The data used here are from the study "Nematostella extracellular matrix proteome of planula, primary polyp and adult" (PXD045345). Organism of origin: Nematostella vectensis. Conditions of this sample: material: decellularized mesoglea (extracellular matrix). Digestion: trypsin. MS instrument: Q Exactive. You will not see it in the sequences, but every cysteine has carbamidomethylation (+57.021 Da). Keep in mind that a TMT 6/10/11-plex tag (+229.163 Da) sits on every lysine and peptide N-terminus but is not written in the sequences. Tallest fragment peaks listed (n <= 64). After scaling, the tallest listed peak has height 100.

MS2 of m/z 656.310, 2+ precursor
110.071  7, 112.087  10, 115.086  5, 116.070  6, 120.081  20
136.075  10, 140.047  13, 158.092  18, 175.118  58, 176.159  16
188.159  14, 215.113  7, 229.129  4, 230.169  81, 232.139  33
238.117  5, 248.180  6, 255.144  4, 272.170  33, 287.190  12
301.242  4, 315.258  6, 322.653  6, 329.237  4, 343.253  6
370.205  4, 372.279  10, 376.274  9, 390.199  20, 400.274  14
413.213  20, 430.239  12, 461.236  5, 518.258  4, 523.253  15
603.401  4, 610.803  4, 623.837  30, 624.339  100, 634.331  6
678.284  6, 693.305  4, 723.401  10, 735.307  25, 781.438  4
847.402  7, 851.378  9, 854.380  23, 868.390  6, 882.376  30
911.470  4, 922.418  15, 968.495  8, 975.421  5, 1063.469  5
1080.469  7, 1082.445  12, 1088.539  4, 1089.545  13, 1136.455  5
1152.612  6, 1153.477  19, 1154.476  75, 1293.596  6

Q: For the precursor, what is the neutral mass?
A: That works out to 1310.605 Da: (m/z − 1.00728) × 2.

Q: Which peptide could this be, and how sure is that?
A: CAGCGFPSAR
ID confidence: confident
Close rivals: -

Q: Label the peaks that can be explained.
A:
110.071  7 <?>, 112.087  10 <Imm-R-NH3>, 115.086  5 <?>, 116.070  6 <?>, 120.081  20 <Imm-F>
136.075  10 <?>, 140.047  13 <?>, 158.092  18 <y1-NH3>, 175.118  58 <y1>, 176.159  16 <?>
188.159  14 <?>, 215.113  7 <?>, 229.129  4 <y2-NH3>, 230.169  81 <whole tag>, 232.139  33 <?>
238.117  5 <?>, 248.180  6 <?>, 255.144  4 <?>, 272.170  33 <?>, 287.190  12 <?>
301.242  4 <?>, 315.258  6 <?>, 322.653  6 <?>, 329.237  4 <?>, 343.253  6 <?>
370.205  4 <?>, 372.279  10 <?>, 376.274  9 <?>, 390.199  20 <b1>, 400.274  14 <?>
413.213  20 <y4-NH3>, 430.239  12 <y4>, 461.236  5 <b2>, 518.258  4 <b3>, 523.253  15 <?>
603.401  4 <?>, 610.803  4 <?>, 623.837  30 <?>, 624.339  100 <?>, 634.331  6 <y6>
678.284  6 <b4>, 693.305  4 <?>, 723.401  10 <?>, 735.307  25 <b5>, 781.438  4 <?>
847.402  7 <?>, 851.378  9 <y8>, 854.380  23 <a6>, 868.390  6 <?>, 882.376  30 <b6>
911.470  4 <?>, 922.418  15 <y9>, 968.495  8 <?>, 975.421  5 <?>, 1063.469  5 <?>
1080.469  7 <?>, 1082.445  12 <?>, 1088.539  4 <?>, 1089.545  13 <?>, 1136.455  5 <?>
1152.612  6 <?>, 1153.477  19 <?>, 1154.476  75 <?>, 1293.596  6 <?>

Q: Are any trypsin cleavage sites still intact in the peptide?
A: Zero missed sites.

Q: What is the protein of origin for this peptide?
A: Ribosomal protein L37 (NEMVEDRAFT_v1g244518, A7SDI8), residues 34 to 43.